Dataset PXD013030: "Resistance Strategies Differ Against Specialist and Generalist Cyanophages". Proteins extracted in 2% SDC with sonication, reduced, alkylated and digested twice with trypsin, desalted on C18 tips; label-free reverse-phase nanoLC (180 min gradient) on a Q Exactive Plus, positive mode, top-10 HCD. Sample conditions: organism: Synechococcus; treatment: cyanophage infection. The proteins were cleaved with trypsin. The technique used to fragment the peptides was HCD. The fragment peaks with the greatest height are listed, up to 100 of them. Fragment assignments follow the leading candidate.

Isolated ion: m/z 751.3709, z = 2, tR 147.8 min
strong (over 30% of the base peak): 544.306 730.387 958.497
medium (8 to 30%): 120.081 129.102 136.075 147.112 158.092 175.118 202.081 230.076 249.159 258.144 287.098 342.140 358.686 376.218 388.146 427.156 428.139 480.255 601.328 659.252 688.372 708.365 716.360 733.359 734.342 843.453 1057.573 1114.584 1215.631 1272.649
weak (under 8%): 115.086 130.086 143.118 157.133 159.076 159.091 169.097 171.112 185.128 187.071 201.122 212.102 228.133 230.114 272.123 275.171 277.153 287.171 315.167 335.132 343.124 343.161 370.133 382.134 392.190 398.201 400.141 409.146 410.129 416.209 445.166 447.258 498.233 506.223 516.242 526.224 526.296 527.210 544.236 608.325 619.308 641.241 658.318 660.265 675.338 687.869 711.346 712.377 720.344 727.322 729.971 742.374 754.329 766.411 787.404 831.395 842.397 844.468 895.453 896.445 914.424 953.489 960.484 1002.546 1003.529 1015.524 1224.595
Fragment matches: y_1 +K 147.112, y_2 +Q 275.171, y_3 +T 376.218, y_4 +A 447.258, y_5 +P 544.306, y_6 +W 730.387, y_8 +DI 958.497, y_9 +V 1057.573, y_10 +G 1114.584, y_11 +T 1215.631, y_11++ 608.325, y_12 +G 1272.649, b_2 +[+57.0215]-GD 230.076, b_3 +G 287.098, b_4 +T 388.146, b_5 +G 445.166, b_6 +V 544.236, y_1-H2O 129.102, y_1-NH3 130.086, y_2-NH3 258.144, y_5-H2O 526.296, y_6-H2O 712.377, b_4-H2O 370.133, b_5-H2O 427.156, b_6-H2O 526.224, b_8-H2O 754.329, a_2 202.081, a_6 516.242, int(GT) 159.076, int(PA) 169.097, int(TQ-H2O) 212.102, int(TQ) 230.114, int(GVD) 272.123, int(GTGV) 315.167, int(PATQ) 398.201, imm(W) 159.091
Ranking:
1. [+57.0215]-GDGTGVDIWPATQK	doubtful, 35%
2. GD[+57.0215]GTGVDIWPATQK	doubtful, 35%
3. something else	doubtful, 30%